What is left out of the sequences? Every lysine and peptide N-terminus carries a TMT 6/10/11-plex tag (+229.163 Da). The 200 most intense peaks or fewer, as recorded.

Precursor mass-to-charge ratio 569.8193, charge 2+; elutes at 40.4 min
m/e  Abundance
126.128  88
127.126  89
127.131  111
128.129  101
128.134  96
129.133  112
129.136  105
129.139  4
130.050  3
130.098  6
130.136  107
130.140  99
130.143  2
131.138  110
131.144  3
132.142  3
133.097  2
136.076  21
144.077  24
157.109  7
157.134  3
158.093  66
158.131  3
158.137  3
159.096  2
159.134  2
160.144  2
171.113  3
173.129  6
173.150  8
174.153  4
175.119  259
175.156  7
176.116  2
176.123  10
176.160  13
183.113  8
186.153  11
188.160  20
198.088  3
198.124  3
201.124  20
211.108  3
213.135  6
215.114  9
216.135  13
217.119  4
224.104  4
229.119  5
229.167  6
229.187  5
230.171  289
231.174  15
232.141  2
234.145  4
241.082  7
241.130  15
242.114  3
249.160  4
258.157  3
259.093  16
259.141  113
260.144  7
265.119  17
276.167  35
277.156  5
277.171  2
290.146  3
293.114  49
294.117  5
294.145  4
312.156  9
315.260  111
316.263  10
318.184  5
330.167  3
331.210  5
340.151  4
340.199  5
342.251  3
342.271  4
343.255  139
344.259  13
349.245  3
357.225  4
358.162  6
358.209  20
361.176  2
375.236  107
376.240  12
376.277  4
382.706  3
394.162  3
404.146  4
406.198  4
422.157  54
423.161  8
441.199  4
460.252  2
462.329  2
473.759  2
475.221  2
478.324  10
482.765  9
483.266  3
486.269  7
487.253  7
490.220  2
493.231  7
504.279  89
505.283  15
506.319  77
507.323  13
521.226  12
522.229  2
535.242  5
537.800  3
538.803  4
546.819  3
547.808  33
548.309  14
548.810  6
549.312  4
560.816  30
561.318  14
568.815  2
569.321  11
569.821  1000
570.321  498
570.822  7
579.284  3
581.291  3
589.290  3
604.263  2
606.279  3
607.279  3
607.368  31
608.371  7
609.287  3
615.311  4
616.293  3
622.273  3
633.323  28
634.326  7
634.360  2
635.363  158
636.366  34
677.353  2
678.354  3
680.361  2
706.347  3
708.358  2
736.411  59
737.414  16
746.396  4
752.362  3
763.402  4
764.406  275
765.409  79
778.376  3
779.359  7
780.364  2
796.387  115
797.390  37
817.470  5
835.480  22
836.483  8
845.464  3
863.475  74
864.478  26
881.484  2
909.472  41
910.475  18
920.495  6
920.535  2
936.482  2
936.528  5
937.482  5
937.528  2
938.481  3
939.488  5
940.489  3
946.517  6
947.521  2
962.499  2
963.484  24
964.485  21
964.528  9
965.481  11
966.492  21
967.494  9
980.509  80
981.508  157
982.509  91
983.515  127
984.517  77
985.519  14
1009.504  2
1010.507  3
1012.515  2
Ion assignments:
m/z 175.119: y1
m/z 276.167: y2
m/z 375.236: y3
m/z 504.279: y4
m/z 633.323: y5
m/z 796.387: y6
m/z 343.255: b1
m/z 506.319: b2
m/z 635.363: b3
m/z 764.406: b4
m/z 863.475: b5
m/z 964.528: b6
m/z 157.109: y1-H2O
m/z 158.093: y1-NH3
m/z 258.157: y2-H2O
m/z 259.141: y2-NH3
m/z 357.225: y3-H2O
m/z 358.209: y3-NH3
m/z 486.269: y4-H2O
m/z 487.253: y4-NH3
m/z 615.311: y5-H2O
m/z 616.293: y5-NH3
m/z 778.376: y6-H2O
m/z 779.359: y6-NH3
m/z 746.396: b4-H2O
m/z 845.464: b5-H2O
m/z 946.517: b6-H2O
m/z 315.260: a1
m/z 478.324: a2
m/z 607.368: a3
m/z 736.411: a4
m/z 835.480: a5
m/z 936.528: a6
m/z 560.816: prec-H2O++
m/z 569.821: prec++
m/z 173.129: int. VT-CO
m/z 183.113: int. VT-H2O
m/z 201.124: int. VT
m/z 211.108: int. EV-H2O
m/z 229.119: int. EV
m/z 241.082: int. EE-H2O
m/z 259.093: int. EE
m/z 265.119: int. YE-CO
m/z 293.114: int. YE
m/z 312.156: int. EVT-H2O
m/z 330.167: int. EVT
m/z 340.151: int. EEV-H2O
m/z 358.162: int. EEV
m/z 404.146: int. YEE-H2O
m/z 422.157: int. YEE
m/z 521.226: int. YEEV
m/z 136.076: imm(Y)
m/z 230.171: cleaved tag
m/z 126.128: reporter
m/z 127.126: reporter
m/z 127.131: reporter
m/z 128.129: reporter
m/z 128.134: reporter
m/z 129.133: reporter
m/z 129.136: reporter
m/z 129.139: reporter
m/z 130.136: reporter
m/z 130.140: reporter
m/z 130.143: reporter
m/z 131.138: reporter
m/z 131.144: reporter
m/z 132.142: reporter isotope
m/z 159.096: y1-NH3 isotope
m/z 176.123: y1 isotope
m/z 231.174: cleaved tag isotope
m/z 260.144: y2-NH3 isotope
m/z 277.171: y2 isotope
m/z 294.117: int. YE isotope
m/z 316.263: a1 isotope
m/z 344.259: b1 isotope
m/z 376.240: y3 isotope
m/z 423.161: int. YEE isotope
m/z 505.283: y4 isotope
m/z 507.323: b2 isotope
m/z 522.229: int. YEEV isotope
m/z 561.318: prec-H2O++ isotope
m/z 570.321: prec++ isotope
m/z 570.822: prec++ 2nd isotope
m/z 608.371: a3 isotope
m/z 634.326: y5 isotope
m/z 636.366: b3 isotope
m/z 737.414: a4 isotope
m/z 765.409: b4 isotope
m/z 780.364: y6-NH3 isotope
m/z 797.390: y6 isotope
m/z 836.483: a5 isotope
m/z 864.478: b5 isotope
m/z 937.528: a6 isotope
m/z 947.521: b6-H2O isotope
Call: LYEEVTR (prob. 0.85); IYEEVTR (prob. 0.15)
Chemical formula: C48[13C]4H84N11[15N]O16
Observed mass: 1137.624 Da
Order taken from the database: none

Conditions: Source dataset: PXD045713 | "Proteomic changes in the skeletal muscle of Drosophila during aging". Sample organism: Drosophila melanogaster. Conditions of this sample: run type: fraction series; strain: w1118; material: thorax (skeletal muscle), male; mixed conditions: age 1 week and 8 weeks; fraction: 10. The proteins had been digested by trypsin. The measurements used Orbitrap Fusion as the mass spectrometer and HCD for fragmentation.